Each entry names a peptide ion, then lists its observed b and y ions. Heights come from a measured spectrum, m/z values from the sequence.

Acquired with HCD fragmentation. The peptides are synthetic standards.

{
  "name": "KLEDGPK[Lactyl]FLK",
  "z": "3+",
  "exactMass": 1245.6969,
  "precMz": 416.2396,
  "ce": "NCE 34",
  "Mz": [147.113,204.136,242.186,260.197,352.721,371.229,381.231,407.265,486.256,543.277,607.381,704.434,761.456,840.446,876.483,987.515],
  "relInt": [999,43,213,649,186,325,25,579,308,178,582,139,28,78,17,34],
  "assignment": ["y_1","y_3^2","b_2","y_2","y_5^2","b_3","y_6^2","y_3","b_4","b_5","y_4","y_5","y_6","b_7","y_7","b_8"]
}

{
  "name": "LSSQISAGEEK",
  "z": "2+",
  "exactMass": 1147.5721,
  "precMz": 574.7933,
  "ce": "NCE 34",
  "Mz": [147.113,201.123,267.132,276.155,288.155,310.648,367.190,405.198,416.214,431.219,462.219,474.735,518.251,529.298,533.257,620.289,733.373,861.431,948.463,1035.495],
  "relInt": [142,274,7,166,12,11,8,38,87,10,241,14,13,15,225,999,728,109,484,430],
  "assignment": ["y_1","b_2","y_5^2","y_2","b_3","y_6^2","y_7^2","y_3","b_4","y_8^2","y_4","y_9^2","y_10^2","b_5","y_5","y_6","y_7","y_8","y_9","y_10"]
}

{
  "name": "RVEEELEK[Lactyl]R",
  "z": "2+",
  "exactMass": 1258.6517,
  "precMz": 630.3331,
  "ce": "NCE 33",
  "Mz": [175.119,256.177,375.235,385.219,504.278,514.262,543.277,617.362,643.305,746.404,756.389,875.447,885.431,1004.490,1085.547,1103.558],
  "relInt": [460,31,908,156,26,134,8,162,267,140,208,172,999,228,240,335],
  "assignment": ["y_1","b_2","y_2","b_3","y_3","b_4","b_8^2","y_4","b_5","y_5","b_6","y_6","b_7","y_7","b_8","y_8"]
}

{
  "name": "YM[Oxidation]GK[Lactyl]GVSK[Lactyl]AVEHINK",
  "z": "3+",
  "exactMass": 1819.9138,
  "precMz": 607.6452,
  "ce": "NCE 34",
  "Mz": [131.081,147.113,261.156,311.106,368.127,374.240,511.299,549.301,568.244,591.297,625.265,627.346,640.341,724.333,724.348,727.404,739.410,755.915,810.447,811.365,1010.563,1097.595,1253.685],
  "relInt": [99,796,710,369,102,403,613,170,165,296,225,267,999,228,228,117,719,237,768,145,302,887,425],
  "assignment": ["y_2^2","y_1","y_2","b_2","b_3","y_3","y_4","y_9^2","b_4","b_10^2","b_5","y_11^2","y_5","b_6","b_12^2","y_12^2","y_6","y_13^2","y_7","b_7","y_8","y_9","y_11"]
}

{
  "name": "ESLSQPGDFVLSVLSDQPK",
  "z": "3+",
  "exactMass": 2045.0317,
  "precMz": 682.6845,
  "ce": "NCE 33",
  "Mz": [147.113,217.082,244.166,330.166,344.187,372.224,393.721,487.251,545.257,574.283,642.309,687.367,751.398,786.436,814.358,815.428,873.468,961.426,986.552,1060.495,1085.620,1173.579,1232.688,1260.611,1347.715,1404.737,1501.790],
  "relInt": [67,91,611,79,13,130,6,190,176,788,6,999,42,349,162,7,887,261,552,151,94,9,22,12,14,17,19],
  "assignment": ["y_1","b_2","y_2","b_3","y_6^2","y_3","y_7^2","y_4","b_5","y_5","b_6","y_6","y_14^2","y_7","b_8","y_15^2","y_8","b_9","y_9","b_10","y_10","b_11","y_11","b_12","y_12","y_13","y_14"]
}

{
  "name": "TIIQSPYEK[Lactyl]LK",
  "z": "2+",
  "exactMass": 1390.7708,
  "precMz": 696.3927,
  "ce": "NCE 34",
  "Mz": [147.113,215.139,260.197,425.239,460.313,468.755,589.356,752.419,849.472,936.504],
  "relInt": [537,999,202,102,227,67,70,89,360,844],
  "assignment": ["y_1","b_2","y_2","y_6^2","y_3","y_7^2","y_4","y_5","y_6","y_7"]
}